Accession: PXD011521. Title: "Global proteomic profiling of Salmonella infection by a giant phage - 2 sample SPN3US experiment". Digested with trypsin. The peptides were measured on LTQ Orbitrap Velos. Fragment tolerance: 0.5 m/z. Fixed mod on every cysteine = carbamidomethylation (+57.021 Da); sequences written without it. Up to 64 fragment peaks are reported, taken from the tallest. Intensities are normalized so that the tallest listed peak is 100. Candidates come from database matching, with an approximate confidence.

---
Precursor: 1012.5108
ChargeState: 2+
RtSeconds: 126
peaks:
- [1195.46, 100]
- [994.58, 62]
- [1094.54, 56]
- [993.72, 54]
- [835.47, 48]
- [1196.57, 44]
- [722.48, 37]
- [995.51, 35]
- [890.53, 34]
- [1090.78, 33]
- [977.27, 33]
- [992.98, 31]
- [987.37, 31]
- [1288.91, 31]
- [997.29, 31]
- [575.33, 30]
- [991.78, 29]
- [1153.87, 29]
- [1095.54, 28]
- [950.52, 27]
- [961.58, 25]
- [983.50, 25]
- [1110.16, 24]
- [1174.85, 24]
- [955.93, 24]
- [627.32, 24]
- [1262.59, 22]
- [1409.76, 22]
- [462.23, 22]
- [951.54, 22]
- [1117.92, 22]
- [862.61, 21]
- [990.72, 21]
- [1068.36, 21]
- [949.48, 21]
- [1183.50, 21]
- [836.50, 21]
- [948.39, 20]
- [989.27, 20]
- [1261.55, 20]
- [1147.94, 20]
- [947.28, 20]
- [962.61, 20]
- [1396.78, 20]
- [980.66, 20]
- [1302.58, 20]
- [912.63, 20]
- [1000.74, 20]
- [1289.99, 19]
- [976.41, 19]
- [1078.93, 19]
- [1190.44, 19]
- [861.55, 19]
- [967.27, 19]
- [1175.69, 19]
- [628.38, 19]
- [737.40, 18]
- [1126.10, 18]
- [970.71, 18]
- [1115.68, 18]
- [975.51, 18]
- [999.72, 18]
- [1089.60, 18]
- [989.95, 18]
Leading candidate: MIAGLETITSGDLFIGETR
Match confidence: highly likely
PTMs: none; Elemental formula: C88H146N22O30S; Calculated monoisotopic mass: 2023.0296 Da; Precursor error: -11.1 ppm; Share of listed intensity explained: 30%; Cleavages seen: 10 of 18; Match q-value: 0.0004; Precursor neutral mass: 2023.007 Da
Matched peaks: 462.23 y4, 575.33 y5, 722.48 y6, 835.47 y7, 836.50 y7 M+1, 890.53 y17 2+, 947.28 y18 2+, 950.52 y8, 1094.54 y10, 1095.54 y10 M+1, 1195.46 y11, 1196.57 y11 M+1, 1302.58 b13, 1409.76 y13